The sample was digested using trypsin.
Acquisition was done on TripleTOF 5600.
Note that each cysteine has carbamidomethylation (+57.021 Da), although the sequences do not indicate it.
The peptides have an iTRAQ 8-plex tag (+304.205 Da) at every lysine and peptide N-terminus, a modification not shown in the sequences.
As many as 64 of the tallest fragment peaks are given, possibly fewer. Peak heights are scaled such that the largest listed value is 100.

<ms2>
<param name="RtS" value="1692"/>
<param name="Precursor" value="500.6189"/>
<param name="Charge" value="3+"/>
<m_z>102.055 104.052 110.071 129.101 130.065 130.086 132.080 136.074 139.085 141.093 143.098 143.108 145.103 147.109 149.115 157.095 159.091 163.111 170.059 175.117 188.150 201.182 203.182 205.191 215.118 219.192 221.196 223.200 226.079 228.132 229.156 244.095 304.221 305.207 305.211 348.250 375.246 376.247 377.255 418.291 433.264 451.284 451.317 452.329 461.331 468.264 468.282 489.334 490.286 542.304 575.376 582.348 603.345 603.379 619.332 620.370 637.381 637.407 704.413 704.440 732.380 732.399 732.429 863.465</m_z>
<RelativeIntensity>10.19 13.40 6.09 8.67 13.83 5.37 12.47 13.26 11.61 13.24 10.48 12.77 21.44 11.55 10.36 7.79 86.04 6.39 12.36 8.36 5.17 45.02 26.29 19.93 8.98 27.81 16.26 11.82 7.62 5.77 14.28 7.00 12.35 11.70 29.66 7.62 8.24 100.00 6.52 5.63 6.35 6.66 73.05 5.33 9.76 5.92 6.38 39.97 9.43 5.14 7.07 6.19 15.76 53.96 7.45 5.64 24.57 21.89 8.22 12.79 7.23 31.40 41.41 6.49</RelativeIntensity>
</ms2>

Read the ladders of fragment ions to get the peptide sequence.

The precursor at m/z 500.6189 with charge 3+ has a neutral mass of 1498.835 Da.

b series | from N-terminus | start H+ (1.007):
b1 376.247: +375.240 = A with the terminal +304.21
b2 489.334: +113.087 = L/I
b3 603.379: +114.045 = N
b4 732.429: +129.050 = E
b5 863.465: +131.036 = M
Final b -> MH+ less water: 618.37 = a gap consistent with K(+304.21) + W

Partial sequence: ALNEM<gap 618.37>. Read L as L or I.

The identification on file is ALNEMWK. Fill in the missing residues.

Gap 618.37 -> WK(+304.21) (618.380)
Peptide mass: 1498.843 Da (calculated).

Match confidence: 0.98
Annotation: 376.247 is b1, 159.091 is W immonium, 451.317 is y1, 603.379 is b3, 732.429 is b4, 489.334 is b2, 637.407 is y2, 104.052 is M immonium, 102.055 is E immonium, 461.331 is a2, 348.250 is a1, 575.376 is a3, 244.095 is int(NE), 863.465 is b5, 620.370 is y2-NH3